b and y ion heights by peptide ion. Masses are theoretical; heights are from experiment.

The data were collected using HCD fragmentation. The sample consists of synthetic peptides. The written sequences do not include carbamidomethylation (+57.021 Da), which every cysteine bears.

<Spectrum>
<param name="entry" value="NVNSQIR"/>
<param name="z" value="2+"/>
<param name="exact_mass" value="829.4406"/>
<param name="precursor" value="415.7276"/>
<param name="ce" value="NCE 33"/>
<mz_values>175.119 214.119 288.203 328.162 415.194 416.262 503.294 617.337 656.336</mz_values>
<intensity_values>90 24 7 13 14 55 25 100 7</intensity_values>
<ann>"y1" "b2" "y2" "b3" "b4" "y3" "y4" "y5" "b6"</ann>
</Spectrum>

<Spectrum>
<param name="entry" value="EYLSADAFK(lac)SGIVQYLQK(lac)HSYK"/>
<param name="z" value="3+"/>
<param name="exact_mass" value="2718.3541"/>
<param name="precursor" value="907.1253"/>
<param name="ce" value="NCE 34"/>
<mz_values>147.113 199.108 293.113 310.176 397.208 406.197 534.267 734.383 768.414 811.930 862.442 911.989 975.526 985.523 1021.041 1138.589 1205.600 1266.648 1365.716 1535.822 1622.854 1822.970</mz_values>
<intensity_values>23 6 100 10 32 16 43 33 9 14 39 20 34 8 8 45 10 48 69 31 42 10</intensity_values>
<ann>"y1" "y3++" "b2" "y2" "y3" "b3" "y4" "y5" "y12++" "y13++" "y6" "y14++" "y7" "y15++" "y16++" "y8" "b20++" "y9" "y10" "y12" "y13" "y14"</ann>
</Spectrum>

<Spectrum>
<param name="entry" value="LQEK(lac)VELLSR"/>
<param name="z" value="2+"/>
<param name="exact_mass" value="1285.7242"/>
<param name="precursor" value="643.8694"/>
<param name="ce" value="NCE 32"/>
<mz_values>175.119 242.150 262.151 371.193 375.235 458.777 488.319 523.298 571.309 587.327 617.362 670.377 716.430 799.420 916.546 1045.589 1173.647</mz_values>
<intensity_values>29 71 23 18 17 3 22 2 7 2 57 3 52 2 29 100 4</intensity_values>
<ann>"y1" "b2" "y2" "b3" "y3" "y7++" "y4" "y8++" "b4" "y9++" "y5" "b5" "y6" "b6" "y7" "y8" "y9"</ann>
</Spectrum>